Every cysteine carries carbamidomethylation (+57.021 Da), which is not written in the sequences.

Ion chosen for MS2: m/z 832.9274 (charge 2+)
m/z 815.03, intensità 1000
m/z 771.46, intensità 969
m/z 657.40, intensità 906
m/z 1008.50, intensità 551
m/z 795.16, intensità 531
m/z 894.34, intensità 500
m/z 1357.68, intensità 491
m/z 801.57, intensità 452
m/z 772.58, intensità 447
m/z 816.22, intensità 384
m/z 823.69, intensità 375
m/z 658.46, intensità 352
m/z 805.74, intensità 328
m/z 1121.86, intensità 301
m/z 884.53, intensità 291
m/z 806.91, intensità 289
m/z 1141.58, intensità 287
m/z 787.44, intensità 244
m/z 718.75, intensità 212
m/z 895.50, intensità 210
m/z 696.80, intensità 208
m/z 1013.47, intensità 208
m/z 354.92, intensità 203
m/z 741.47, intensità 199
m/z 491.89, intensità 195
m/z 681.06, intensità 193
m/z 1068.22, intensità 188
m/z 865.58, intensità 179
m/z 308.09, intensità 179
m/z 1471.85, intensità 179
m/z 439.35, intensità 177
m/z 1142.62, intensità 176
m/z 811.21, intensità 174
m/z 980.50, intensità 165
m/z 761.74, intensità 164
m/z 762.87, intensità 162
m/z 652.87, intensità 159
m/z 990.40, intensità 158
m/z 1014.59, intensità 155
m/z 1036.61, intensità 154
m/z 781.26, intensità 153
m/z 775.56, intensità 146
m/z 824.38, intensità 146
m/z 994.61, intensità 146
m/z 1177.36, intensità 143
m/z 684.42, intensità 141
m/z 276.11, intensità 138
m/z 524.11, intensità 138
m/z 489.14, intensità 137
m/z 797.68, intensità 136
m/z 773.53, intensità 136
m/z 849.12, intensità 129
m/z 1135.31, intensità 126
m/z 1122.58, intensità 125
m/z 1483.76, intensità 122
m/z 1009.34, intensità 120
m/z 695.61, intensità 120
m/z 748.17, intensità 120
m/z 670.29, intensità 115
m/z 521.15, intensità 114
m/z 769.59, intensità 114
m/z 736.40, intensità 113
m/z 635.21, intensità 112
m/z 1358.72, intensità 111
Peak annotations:
y2 +EK 276.11
y4 +NV 489.14
y6 +PA 657.40
y7 +N 771.46
y8 +L 884.53
y10 +EQ 1141.58
y12 +SE 1357.68
b3 +GHL 308.09
b7 781.26
b8 +L 894.34
b9 +N 1008.50
b13++ 695.61
b6-H2O 635.21
b9-H2O 990.40
a9 980.50
precursor-H2O++ 823.69
y6 iso1 658.46
y7 iso1 772.58
b8 iso1 895.50
b9 iso1 1009.34
y10 iso1 1142.62
y12 iso1 1358.72
Sequence: GHLSEEQLNPANVEK
Probability correct: 0.99
Alternatives: none in contention
Chemical formula: C70H113N21O26
Calculated monoisotopic mass: 1663.8166 Da
Mass error: +14.2 ppm
Intensity explained: 44%
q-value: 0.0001
Measured neutral mass: 1663.840 Da
Residues the ladder does not order: G1-L3, S4-E5, E6-Q7, P10-A11, N12-V13, E14-K15

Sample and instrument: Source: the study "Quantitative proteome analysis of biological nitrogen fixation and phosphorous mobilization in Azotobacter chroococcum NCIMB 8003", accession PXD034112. Recorded for this sample: organism: Azotobacter chroococcum; strain: NCIMB 8003; material: cells. Digestion enzyme: trypsin. Note that the data were acquired on Orbitrap Fusion with CID fragmentation. The fragment scans are low resolution (about ±0.5 m/z).